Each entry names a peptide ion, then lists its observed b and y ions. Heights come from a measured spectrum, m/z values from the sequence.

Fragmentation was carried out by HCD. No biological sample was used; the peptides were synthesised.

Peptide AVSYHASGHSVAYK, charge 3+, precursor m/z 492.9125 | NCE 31
147.113	26	y1
171.113	35	b2
258.145	15	b3
310.176	23	y2
381.213	18	y3
455.712	11	b9^2
460.235	19	y9^2
499.228	30	b10^2
528.765	83	y10^2
548.762	8	b11^2
567.314	19	y5
584.281	18	b12^2
610.296	16	y11^2
653.812	100	y12^2
703.347	13	y13^2
761.394	7	y7
848.426	34	y8
919.463	48	y9
997.449	11	b10
1056.522	11	y10

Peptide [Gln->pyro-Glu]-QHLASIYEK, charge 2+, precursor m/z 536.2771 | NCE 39
147.113	51	y1
249.098	100	b2
276.155	14	y2
362.182	41	b3
433.219	24	b4
439.219	22	y3
480.761	1	y8^2
520.251	13	b5
552.303	4	y4
633.336	1	b6
639.335	6	y5
710.372	9	y6
823.456	5	y7

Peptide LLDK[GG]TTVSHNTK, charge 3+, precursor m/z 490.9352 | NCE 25
147.113	4	y1
227.175	13	b2
248.160	1	y2
293.651	3	y5^2
342.202	2	b3
343.185	3	y6^2
362.203	4	y3
393.709	2	y7^2
444.233	2	y8^2
499.262	6	y4
555.301	1	b9^2
565.302	11	y9^2
584.340	3	b4
586.294	24	y5
622.815	100	y10^2
679.357	55	y11^2
685.363	9	y6
786.410	9	y7
885.504	2	b7
887.458	7	y8

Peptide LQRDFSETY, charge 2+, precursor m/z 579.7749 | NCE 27
182.081	51	y1
242.150	3	b2
283.129	51	y2
374.193	2	b6^2
398.251	4	b3
438.714	9	b7^2
489.238	16	b8^2
513.278	5	b4
660.346	15	b5
747.378	21	b6
876.421	100	b7
917.400	10	y7
977.469	50	b8
1045.458	4	y8

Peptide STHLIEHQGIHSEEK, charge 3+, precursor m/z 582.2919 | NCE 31
147.113	23	y1
189.087	9	b2
276.155	33	y2
326.146	64	b3
400.201	5	y7^2
409.711	8	b7^2
439.230	33	b4
464.230	8	y8^2
473.741	21	b8^2
492.230	29	y4
502.251	27	b9^2
532.760	31	y9^2
597.281	9	y10^2
627.323	10	b11^2
629.289	33	y5
653.823	69	y11^2
681.357	17	b6
710.365	100	y12^2
735.360	24	b13^2
778.894	49	y13^2
799.394	59	y7
799.882	22	b14^2
818.416	8	b7
927.453	9	y8
1064.512	8	y9

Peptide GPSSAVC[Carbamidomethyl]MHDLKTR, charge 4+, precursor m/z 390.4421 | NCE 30
155.081	22	b2
175.119	19	y1
202.634	3	y3^2
242.114	5	b3
259.176	40	y4^2
276.167	36	y2
316.690	1	y5^2
329.146	2	b4
354.172	5	y8^3
385.219	59	y6^2
387.195	4	y9^3
400.183	6	b5
404.262	33	y3
410.874	2	y10^3
439.885	2	y11^3
450.740	27	y7^2
517.346	25	y4
530.755	100	y8^2
580.289	45	y9^2
615.808	35	y10^2
632.373	38	y5
659.324	18	y11^2
769.432	29	y6
900.472	12	y7
1060.503	7	y8

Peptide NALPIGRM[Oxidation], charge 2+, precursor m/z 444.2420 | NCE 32
166.053	16	y1
186.087	43	b2
295.160	22	y5^2
299.171	35	b3
351.702	2	y6^2
379.176	9	y3
492.260	8	y4
589.313	100	y5
702.397	10	y6